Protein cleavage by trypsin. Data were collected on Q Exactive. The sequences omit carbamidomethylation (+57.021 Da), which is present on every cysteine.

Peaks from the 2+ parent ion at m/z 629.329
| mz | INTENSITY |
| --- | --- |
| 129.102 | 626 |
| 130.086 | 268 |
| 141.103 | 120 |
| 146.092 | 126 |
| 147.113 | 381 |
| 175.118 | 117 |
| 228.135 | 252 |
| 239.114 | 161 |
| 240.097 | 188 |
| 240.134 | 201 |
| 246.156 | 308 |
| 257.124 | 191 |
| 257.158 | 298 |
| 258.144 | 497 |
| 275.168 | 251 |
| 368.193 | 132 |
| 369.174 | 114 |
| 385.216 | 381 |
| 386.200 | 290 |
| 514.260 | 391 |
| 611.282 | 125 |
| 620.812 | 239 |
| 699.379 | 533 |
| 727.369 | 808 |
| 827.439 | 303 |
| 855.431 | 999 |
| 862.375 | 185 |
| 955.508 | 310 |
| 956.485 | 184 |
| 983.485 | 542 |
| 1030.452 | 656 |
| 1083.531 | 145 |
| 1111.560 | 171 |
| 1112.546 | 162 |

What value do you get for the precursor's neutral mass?
Applying (m/z − 1.00728) × 2 yields 1256.643 Da.

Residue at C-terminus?
Lysine (K)

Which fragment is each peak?
147.11: y1 +K; 275.17: y2 +Q; 385.22: b3 +RVE; 514.26: b4 +E; 727.37: b6 +NV; 855.43: b7 +Q; 983.49: b8 +Q; 1111.56: b9 +Q; 129.10: y1-H2O; 130.09: y1-NH3; 257.16: y2-H2O; 258.14: y2-NH3; 386.20: y3-NH3; 1083.53: y9-H2O; 368.19: b3-NH3; 611.28: b5-NH3; 699.38: a6; 827.44: a7; 620.81: p-NH3++; 228.14: int VQ; 257.12: int QQ

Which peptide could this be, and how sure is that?
RVEENVQQQK
Probability correct: 99%

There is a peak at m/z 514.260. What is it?
The ion at m/z 514.260 is b4, corresponding to the first 4 residues (RVEE), charge 1+.

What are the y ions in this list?
y1 and y2.

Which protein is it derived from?
Desmoplakin (Dsp, F1LMV6), residues 1432 to 1441.

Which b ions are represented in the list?
b3, b4, b6, b7, b8 and b9.